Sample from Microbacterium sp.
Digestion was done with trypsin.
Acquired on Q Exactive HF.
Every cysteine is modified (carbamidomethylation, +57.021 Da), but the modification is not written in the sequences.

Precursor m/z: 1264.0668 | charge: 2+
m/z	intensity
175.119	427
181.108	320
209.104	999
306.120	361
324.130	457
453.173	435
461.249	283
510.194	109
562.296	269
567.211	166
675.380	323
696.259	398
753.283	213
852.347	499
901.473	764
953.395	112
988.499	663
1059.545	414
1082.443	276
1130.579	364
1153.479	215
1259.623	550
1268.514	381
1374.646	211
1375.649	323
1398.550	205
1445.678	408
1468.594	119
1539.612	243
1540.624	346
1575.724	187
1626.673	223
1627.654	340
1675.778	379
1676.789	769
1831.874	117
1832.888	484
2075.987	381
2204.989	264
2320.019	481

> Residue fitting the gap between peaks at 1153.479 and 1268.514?
A difference of 115.035 is observed; it matches aspartate (D), residue mass 115.027.

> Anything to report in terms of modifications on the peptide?
No modifications to list.

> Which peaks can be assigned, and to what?
y1 +R: 175.119
y4 +SAQ: 461.249
y5 +T: 562.296
y6 +L: 675.380
y8 +PE: 901.473
y9 +S: 988.499
y10 +A: 1059.545
y11 +A: 1130.579
y12 +E: 1259.623
y13 +D: 1374.646
y14 +A: 1445.678
y16 +TE: 1675.778
y18 +GV: 1831.874
b2 +HA: 209.104
b3 +D: 324.130
b4 +E: 453.173
b5 +G: 510.194
b6 +G: 567.211
b7 +E: 696.259
b8 +G: 753.283
b9 +V: 852.347
b10 +T: 953.395
b11 +E: 1082.443
b12 +A: 1153.479
b13 +D: 1268.514
b15 +EA: 1468.594
b16 +A: 1539.612
b17 +S: 1626.673
b3-H2O: 306.120
a2: 181.108
y13 M+1: 1375.649
b16 M+1: 1540.624

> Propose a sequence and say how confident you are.
HADEGGEGVTEADEAASPELTSAQR (99%)

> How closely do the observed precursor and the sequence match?
Error +3.3 ppm vs. calculated m/z 1264.0626.

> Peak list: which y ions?
y1, y4, y5, y6, y8, y9, y10, y11, y12, y13, y14, y16 and y18.

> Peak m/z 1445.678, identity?
The peak at m/z 1445.678 comes from y14, that is, the last 14 residues (ADEAASPELTSAQR), charge 1+.

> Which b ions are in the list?
b2, b3, b4, b5, b6, b7, b8, b9, b10, b11, b12, b13, b15, b16 and b17.